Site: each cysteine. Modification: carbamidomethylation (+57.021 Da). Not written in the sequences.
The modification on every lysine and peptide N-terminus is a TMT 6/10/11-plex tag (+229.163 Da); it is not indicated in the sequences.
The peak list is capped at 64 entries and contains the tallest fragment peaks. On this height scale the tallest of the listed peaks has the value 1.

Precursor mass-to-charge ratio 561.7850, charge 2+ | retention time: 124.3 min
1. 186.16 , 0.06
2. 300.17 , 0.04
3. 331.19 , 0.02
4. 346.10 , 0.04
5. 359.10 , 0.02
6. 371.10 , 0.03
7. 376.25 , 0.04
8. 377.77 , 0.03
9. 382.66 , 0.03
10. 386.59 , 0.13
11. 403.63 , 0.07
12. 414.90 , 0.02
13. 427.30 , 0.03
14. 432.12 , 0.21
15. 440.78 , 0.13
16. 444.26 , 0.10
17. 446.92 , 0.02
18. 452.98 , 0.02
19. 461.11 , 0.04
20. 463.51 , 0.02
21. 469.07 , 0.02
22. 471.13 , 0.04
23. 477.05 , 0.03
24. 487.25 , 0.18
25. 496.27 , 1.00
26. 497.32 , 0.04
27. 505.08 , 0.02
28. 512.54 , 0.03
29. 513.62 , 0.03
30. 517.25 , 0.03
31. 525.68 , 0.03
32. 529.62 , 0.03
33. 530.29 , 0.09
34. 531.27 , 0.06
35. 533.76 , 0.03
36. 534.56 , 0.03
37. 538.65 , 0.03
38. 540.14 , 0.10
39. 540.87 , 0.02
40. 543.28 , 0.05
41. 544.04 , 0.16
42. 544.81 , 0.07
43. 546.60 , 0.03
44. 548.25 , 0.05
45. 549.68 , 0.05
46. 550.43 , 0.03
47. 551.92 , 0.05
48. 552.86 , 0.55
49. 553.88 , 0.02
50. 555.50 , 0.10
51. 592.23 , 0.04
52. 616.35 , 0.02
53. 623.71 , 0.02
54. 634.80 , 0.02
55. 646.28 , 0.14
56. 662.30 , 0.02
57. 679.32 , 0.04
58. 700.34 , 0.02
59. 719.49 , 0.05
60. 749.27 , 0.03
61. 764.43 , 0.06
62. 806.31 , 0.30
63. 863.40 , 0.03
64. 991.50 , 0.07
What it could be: {"TISDCGQL": "99%"}
PTMs: only the fixed ones
Molecular formula: C43[13C]4H80N11[15N]O17S
Calculated mass: 1121.5590 Da
Precursor error: -3.1 ppm
Intensity explained: 27%
Cleavage: one end was not made by the enzyme
What each peak is: 300.17 y3-NH3, 331.19 b1, 444.26 b2, 552.86 precursor-H2O^2+, 592.23 y5, 646.28 b4, 679.32 y6, 806.31 b5, 863.40 b6, 991.50 b7

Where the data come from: The analysed material came from Rattus norvegicus. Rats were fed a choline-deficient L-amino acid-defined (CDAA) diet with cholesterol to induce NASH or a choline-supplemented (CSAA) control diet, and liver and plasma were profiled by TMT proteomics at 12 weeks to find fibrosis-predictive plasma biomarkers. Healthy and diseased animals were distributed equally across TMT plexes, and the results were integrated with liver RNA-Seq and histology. Sample conditions: strain: Han Wistar (RjHan:WI); time: 12 weeks on diet; diet: CDAA and CSAA animals mixed in one TMT plex. Proteolysis was carried out with trypsin. The instrument in this experiment was Orbitrap Fusion Lumos; ions were fragmented by CID. Expect fragment mass errors of up to 0.5 m/z.